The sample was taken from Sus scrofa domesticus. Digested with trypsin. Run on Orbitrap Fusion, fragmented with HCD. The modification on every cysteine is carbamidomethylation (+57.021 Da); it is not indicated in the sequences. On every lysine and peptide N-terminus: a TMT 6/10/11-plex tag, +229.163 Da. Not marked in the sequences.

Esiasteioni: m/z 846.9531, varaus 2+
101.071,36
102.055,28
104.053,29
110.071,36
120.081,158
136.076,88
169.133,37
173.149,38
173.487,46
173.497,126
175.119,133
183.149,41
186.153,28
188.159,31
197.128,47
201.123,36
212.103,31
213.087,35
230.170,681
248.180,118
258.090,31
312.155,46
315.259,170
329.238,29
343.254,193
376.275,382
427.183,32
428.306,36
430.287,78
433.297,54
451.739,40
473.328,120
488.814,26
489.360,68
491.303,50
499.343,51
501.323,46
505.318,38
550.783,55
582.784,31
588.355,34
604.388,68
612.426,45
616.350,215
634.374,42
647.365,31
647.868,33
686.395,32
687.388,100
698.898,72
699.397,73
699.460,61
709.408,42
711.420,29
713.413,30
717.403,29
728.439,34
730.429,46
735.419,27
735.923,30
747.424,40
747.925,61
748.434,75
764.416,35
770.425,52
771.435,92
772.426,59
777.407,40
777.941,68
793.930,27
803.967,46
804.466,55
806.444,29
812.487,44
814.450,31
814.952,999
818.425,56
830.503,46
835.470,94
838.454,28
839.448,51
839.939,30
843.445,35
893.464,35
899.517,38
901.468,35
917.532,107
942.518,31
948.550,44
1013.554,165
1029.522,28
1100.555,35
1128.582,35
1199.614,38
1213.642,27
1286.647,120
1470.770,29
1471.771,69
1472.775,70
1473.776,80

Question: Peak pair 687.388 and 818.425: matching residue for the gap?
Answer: With a residue mass of 131.040, methionine (M) matches the gap of 131.037.

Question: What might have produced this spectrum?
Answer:
- ISADAMM(+15.99)QALLGAR | 0.95

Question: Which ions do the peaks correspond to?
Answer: 814.952 precursor-CH4SO++, 230.170 tag ion, 616.350 b4, 343.254 b1, 315.259 a1, 1013.554 y10-CH4SO, 175.119 y1, 473.328 a3, 1286.647 y13-CH4SO, 687.388 b5, 430.287 b2, 818.425 b6, 501.323 b3, 1199.614 y12-CH4SO, 101.071 immonium Q, 1128.582 y11-CH4SO, 1100.555 b9-CH4SO, 901.468 b7-CH4SO, 588.355 a4, 728.439 y7, 942.518 y9-CH4SO, 711.420 y7-NH3, 104.053 immonium M, 1029.522 b8-CH4SO, 1213.642 b10-CH4SO

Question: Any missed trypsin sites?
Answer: It has none.

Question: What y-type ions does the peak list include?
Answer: y1 and y7.

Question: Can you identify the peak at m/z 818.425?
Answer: The peak at m/z 818.425 is assigned to b6, which represents the first 6 residues (ISADAM), charge 1+.

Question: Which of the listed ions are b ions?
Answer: b1, b2, b3, b4, b5 and b6.